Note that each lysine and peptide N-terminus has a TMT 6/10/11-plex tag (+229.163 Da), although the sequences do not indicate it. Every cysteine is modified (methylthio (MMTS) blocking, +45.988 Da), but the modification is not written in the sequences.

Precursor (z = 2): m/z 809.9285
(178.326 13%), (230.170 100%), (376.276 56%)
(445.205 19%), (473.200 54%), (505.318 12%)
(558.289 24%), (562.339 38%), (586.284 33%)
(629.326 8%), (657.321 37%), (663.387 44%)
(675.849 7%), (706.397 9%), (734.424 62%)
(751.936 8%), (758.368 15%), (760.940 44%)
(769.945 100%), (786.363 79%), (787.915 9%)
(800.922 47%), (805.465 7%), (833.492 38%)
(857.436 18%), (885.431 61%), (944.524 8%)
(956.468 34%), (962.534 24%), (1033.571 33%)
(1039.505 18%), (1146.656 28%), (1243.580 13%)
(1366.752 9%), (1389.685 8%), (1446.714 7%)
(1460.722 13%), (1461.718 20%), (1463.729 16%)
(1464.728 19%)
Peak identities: y1 +K 376.276; y2 +E 505.318; y3 +G 562.339; y4 +T 663.387; y5 +A 734.424; y6 +V 833.492; y7 +E 962.534; y8 +A 1033.571; y9 +L 1146.656; b1 +Y[Phospho] 473.200; b2 +L 586.284; b3 +A 657.321; b4 +E 786.363; b5 +V 885.431; b6 +A 956.468; b9 +TGE 1243.580; y7-H2O 944.524; b7-H2O 1039.505; a1 445.205; a2 558.289; a3 629.326; a4 758.368; a5 857.436; precursor-H3PO4^2 760.940; precursor-H2O^2 800.922; cleaved tag 230.170
Matches: {"Y[Phospho]LAEVATGEK": "very strong, 99%"}
Modifications: phosphorylation on Y1 | Formula: C64[13C]8H118N13[15N]2O24P | Matched intensity: 80% | Cleavages seen: 9 of 9 | Source protein: 14-3-3 protein gamma (Ywhag, P61982) | Position in protein: 133-142 | Organism: Mus musculus | Precursor neutral mass: 1617.842 Da | Order not shown by the fragments: none

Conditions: Taxonomy: Mus musculus. The sample: strain: C57BL/6J; material: quadriceps muscle; extract: TiO2 phosphopeptide enrichment (acetyl-lysine flow-through); sex: male; mixed groups: young, aged, aged + Corylin, pooled reference. The digesting enzyme was trypsin. The instrument in this experiment was Orbitrap Fusion Lumos.